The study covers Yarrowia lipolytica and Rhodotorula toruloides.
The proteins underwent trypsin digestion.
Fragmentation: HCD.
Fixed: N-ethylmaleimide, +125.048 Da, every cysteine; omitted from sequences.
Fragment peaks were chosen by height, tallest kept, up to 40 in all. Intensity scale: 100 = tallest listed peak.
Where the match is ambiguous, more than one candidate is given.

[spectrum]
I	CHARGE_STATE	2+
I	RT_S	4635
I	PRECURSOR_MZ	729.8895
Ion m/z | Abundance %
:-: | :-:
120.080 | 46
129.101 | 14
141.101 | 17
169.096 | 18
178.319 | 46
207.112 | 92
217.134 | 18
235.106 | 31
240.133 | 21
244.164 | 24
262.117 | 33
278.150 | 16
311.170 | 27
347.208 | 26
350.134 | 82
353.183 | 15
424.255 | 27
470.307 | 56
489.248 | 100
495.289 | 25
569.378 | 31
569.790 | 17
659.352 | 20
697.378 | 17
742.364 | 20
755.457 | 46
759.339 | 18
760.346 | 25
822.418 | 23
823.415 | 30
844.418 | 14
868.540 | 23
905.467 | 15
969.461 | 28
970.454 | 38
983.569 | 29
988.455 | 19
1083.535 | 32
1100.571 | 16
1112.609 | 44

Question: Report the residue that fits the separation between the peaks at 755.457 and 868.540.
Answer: The gap comes to 113.083. The residue that fits is leucine or isoleucine (L/I), residue mass 113.084.

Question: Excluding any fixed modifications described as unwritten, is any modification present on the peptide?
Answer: None to report.

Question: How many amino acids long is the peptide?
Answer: A total of 12 residues.

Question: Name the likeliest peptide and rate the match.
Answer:
1. FAQEDLWVPVVR (prob. 99%)

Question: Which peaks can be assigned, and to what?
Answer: 120.08 (immonium F), 470.31 (y4), 569.38 (y5), 755.46 (y6), 868.54 (y7), 983.57 (y8), 1112.61 (y9)

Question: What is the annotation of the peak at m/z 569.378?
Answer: At m/z 569.378 the ion is y5, which denotes the last 5 residues (VPVVR), charge 1+.

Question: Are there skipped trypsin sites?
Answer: It has none.

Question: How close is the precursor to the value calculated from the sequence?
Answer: Expected m/z 729.8906; deviation -1.5 ppm.

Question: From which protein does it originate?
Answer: MoaB/Mog domain-containing protein (FGENESH: predicted gene_8.350, A0A0K3CFY6, Rhodotorula toruloides), residues 190 to 201.